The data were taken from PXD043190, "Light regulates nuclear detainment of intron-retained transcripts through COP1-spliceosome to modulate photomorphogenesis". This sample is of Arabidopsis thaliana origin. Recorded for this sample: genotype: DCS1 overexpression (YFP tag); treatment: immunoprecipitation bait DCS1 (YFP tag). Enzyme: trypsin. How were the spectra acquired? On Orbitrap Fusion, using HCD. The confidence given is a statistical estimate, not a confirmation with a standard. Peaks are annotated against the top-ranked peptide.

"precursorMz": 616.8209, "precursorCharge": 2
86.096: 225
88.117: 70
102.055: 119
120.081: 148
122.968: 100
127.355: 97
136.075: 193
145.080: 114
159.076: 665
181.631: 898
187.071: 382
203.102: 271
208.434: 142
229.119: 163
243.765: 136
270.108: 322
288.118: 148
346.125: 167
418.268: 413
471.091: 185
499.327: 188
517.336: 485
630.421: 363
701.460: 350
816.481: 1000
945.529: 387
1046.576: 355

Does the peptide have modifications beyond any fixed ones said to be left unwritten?
The answer is no.

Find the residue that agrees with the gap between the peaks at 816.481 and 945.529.
Observed difference: 129.048. Matching residue: glutamate (E). Residue mass: 129.043.

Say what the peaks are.
y8 at 816.481, a2 at 159.076, y5 at 517.336, y4 at 418.268, y9 at 945.529, b2 at 187.071, y6 at 630.421, y10 at 1046.576, y7 at 701.460, b3-H2O at 270.108, immonium L/I at 86.096, y5-H2O at 499.327, int. TED at 346.125, b3 at 288.118, immonium E at 102.055

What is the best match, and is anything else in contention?
DATEDAIVGTLK
Match confidence: 0.99

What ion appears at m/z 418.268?
The identity of the m/z 418.268 peak is y4: the last 4 residues (GTLK), charge 1+.